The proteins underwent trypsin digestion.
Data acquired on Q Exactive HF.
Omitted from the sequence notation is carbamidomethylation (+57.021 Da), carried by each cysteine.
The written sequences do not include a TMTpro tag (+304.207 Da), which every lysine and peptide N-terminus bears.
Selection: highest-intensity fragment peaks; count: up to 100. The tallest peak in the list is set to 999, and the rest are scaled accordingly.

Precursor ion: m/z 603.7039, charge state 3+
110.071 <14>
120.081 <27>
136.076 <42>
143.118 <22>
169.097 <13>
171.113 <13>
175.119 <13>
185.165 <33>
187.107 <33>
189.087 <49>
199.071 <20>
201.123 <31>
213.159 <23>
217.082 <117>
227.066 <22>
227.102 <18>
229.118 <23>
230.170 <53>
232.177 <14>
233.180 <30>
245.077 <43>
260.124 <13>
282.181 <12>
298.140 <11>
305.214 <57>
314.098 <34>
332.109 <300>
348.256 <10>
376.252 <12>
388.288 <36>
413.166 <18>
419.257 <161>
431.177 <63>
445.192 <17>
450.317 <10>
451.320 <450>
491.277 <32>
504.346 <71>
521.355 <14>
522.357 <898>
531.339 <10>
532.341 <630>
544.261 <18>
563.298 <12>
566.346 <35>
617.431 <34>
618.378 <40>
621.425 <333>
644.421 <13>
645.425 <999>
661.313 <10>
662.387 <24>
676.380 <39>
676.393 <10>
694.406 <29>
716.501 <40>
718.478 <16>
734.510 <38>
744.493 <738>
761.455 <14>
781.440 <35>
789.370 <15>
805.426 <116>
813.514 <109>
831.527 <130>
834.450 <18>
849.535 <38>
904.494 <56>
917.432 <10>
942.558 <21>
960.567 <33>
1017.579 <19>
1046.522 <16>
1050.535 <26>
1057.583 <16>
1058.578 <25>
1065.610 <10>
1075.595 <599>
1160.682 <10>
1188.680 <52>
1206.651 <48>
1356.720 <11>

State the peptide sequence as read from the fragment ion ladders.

Neutral precursor mass: 1808.090 Da, from m/z 603.7039 at charge 3+.

y ladder as read from the C-terminus, with water plus a proton (19.018) as the base:
y1 451.320: +432.302 = K(+304.21)
y2 522.357: +71.037 = A
y3 621.425: +99.068 = V
y4 734.510: +113.085 = L/I
y5 849.535: +115.025 = D
y7 1065.610: +216.075 = a gap that fits D + T, or E + S (order open)
What is left from the last y ion to MH+: 743.49 = an open gap

b-ion ladder, read starting at the N-terminus, from a single proton (1.007):
b1 419.257: +418.250 = N with the terminal +304.21
b2 532.341: +113.084 = L/I
b3 645.425: +113.084 = L/I
b4 744.493: +99.068 = V
b5 831.527: +87.034 = S
b6 960.567: +129.040 = E
b7 1075.595: +115.028 = D
b8 1188.680: +113.085 = L/I
From the last b ion to the whole peptide (MH+, less water): 602.41 = an open gap

This spectrum was matched to NILVSEDLVAK, which has a computed mass of 1808.090 Da. Note that the steps do not separate L from I.

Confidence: near certain
Matched peaks:
451.32,y1 +K
522.36,y2 +A
621.43,y3 +V
734.51,y4 +L
849.54,y5 +D
1065.61,y7 +SE
419.26,b1 +N
532.34,b2 +I
645.43,b3 +L
744.49,b4 +V
831.53,b5 +S
960.57,b6 +E
1075.60,b7 +D
1188.68,b8 +L
716.50,y4-H2O
813.51,b5-H2O
942.56,b6-H2O
1057.58,b7-H2O
1058.58,b7-NH3
504.35,a2
617.43,a3
1160.68,a8
143.12,int VA-CO
169.10,int VS-H2O
171.11,int VA
185.17,int LV-CO
187.11,int VS
189.09,int SE-CO
199.07,int SE-H2O
201.12,int DL-CO
213.16,int LV
217.08,int SE
227.07,int ED-H2O
229.12,int DL
245.08,int ED
314.10,int SED-H2O
332.11,int SED
431.18,int VSED
445.19,int SEDL
305.21,cleaved tag
Likely also present: EELEVLVQDK (3+), giving b2 563.30, y2 566.35, b3 676.38, y3 694.41, b4 805.43, b5 904.49, b6 1017.58